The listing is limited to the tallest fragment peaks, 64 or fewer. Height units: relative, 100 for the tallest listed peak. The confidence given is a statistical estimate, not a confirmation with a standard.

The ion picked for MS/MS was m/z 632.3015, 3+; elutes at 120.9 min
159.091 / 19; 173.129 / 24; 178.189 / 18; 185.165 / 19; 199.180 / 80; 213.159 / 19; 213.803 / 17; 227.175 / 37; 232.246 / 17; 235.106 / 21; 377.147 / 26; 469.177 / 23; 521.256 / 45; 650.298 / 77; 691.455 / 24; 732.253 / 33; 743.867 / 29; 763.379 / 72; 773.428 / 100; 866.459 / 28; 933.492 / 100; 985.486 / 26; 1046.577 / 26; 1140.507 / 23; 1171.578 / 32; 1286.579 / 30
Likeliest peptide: MEEDGSTVLGLLESSAEK
Probability: 0.90
Calculated monoisotopic mass: 1893.8877 Da
Error: -2.7 ppm
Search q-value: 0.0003
Species: Homo sapiens
Precursor neutral mass: 1893.883 Da
Marked peaks: y(5) (521.256), y(6) (650.298), b(7)-H2O (732.253), y(7) (763.379), y(9) (933.492), y(10) (1046.577)

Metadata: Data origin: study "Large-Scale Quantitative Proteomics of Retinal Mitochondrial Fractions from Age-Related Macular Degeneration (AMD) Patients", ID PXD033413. Derived from Homo sapiens. Digestion was done with trypsin. Instrument for these spectra: Orbitrap Fusion Lumos.